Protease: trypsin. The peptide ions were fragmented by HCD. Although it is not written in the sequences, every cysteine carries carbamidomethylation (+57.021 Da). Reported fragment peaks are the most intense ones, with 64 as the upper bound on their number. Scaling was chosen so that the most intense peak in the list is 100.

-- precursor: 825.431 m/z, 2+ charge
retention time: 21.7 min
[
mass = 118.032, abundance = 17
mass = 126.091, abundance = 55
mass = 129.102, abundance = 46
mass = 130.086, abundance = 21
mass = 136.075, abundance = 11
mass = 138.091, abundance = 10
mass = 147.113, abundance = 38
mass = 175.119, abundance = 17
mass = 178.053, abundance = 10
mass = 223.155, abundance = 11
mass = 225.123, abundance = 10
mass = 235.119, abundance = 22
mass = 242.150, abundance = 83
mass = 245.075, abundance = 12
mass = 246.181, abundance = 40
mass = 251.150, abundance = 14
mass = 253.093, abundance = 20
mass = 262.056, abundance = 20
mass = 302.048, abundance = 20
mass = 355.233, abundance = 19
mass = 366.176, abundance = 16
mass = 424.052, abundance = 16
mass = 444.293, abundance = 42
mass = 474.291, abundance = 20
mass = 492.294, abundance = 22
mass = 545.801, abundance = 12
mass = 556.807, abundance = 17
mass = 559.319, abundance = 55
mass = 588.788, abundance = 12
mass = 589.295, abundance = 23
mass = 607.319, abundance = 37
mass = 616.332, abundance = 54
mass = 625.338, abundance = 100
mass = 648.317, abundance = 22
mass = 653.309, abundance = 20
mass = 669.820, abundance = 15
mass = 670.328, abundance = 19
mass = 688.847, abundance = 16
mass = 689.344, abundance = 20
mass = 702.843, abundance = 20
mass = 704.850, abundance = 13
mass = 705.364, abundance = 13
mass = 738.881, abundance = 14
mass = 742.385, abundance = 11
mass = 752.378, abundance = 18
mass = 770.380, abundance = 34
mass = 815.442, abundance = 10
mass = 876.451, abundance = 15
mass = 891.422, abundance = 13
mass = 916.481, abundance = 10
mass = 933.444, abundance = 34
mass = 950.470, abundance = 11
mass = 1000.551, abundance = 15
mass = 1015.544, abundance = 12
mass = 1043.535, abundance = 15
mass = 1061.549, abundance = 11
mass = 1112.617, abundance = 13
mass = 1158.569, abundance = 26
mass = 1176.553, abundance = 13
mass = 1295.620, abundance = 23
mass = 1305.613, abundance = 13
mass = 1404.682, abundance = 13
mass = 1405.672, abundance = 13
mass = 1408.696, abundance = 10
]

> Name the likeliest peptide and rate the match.
[Acetyl]-AKLHDYYKDEVVK (prob. 99%)

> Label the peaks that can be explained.
129.102	y1-H2O+
130.086	y1-NH3+
136.075	Imm-Y
147.113	y1+
223.155	internal-LH-CO
225.123	b2-NH3+
242.150	b2+
245.075	internal-DE
246.181	y2+
251.150	internal-LH
253.093	internal-HD
355.233	b3+
366.176	internal-LHD
474.291	y4+
492.294	b4+
588.788	b9++
607.319	b5+
648.317	y10++
653.309	b10++
702.843	b11++
742.385	a6+
752.378	b12++
770.380	b6+
933.444	b7+
1043.535	y8+
1061.549	b8+
1158.569	y9+
1295.620	y10+
1305.613	b10+
1404.682	b11+
1408.696	y11+

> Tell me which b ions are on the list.
b2, b3, b4, b5, b6, b7, b8, b9, b10, b11 and b12.

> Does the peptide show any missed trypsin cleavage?
Total missed: 2 (after K2 and K8).